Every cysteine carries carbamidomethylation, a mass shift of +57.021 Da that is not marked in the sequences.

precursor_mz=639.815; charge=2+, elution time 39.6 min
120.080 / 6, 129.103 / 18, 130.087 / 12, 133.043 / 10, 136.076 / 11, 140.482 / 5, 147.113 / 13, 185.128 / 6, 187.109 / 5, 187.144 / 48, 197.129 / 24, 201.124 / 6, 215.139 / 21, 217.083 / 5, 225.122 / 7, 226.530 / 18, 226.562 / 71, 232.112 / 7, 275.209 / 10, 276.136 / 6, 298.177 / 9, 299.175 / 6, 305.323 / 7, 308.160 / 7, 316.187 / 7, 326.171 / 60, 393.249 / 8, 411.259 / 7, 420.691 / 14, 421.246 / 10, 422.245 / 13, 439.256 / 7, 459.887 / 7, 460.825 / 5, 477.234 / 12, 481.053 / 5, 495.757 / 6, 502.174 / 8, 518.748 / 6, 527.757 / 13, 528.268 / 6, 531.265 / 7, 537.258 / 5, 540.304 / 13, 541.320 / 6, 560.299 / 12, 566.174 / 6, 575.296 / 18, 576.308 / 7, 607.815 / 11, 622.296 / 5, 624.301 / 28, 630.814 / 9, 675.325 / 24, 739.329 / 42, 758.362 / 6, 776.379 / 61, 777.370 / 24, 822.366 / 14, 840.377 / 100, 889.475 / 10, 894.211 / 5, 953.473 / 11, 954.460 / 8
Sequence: [-17.0265]-QITLTDSDM[+15.9949]KK
Chance of being right: 0.99
Modified residues: cyclisation to pyroglutamate on the N-terminus and oxidation on M9
Matched intensity: 67%
Bonds covered: 8 of 10
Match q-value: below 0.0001
Protein: Flagellin (Ferpe_1852, H9UEF9)
Precursor neutral mass: 1277.615 Da
Stretches of unproven order: Q1-I2, S7-D8
Peak annotations:
  129.103 y(1)-H2O
  130.087 y(1)-NH3
  147.113 y(1)
  187.144 internal IT-CO
  197.129 a(2)
  215.139 internal IT
  217.083 internal TD
  225.122 b(2)
  275.209 y(2)
  276.136 internal M[+15.9949]K
  298.177 a(3)
  308.160 b(3)-H2O
  316.187 internal TLT
  326.171 b(3)
  411.259 a(4)
  420.691 y(7)^2
  421.246 b(4)-H2O
  422.245 y(3)
  439.256 b(4)
  477.234 y(8)^2
  495.757 y(9)-CH4SO^2
  518.748 y(9)-H2O^2
  527.757 y(9)^2
  540.304 b(5)
  575.296 y(10)-H2O^2
  607.815 parent-CH4SO^2
  624.301 y(5)
  630.814 parent-H2O^2
  739.329 y(6)
  776.379 y(7)-CH4SO
  822.366 y(7)-H2O
  840.377 y(7)
  953.473 y(8)

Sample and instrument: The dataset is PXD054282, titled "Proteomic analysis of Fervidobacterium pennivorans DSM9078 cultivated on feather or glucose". The sample originates from Fervidobacterium pennivorans DSM 9078. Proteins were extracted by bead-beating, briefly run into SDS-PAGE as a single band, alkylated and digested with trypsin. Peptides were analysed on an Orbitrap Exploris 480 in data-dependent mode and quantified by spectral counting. Conditions of this sample: strain: DSM 9078; genome: CP003260. The sample was digested using trypsin. Spectra from Orbitrap Exploris 480.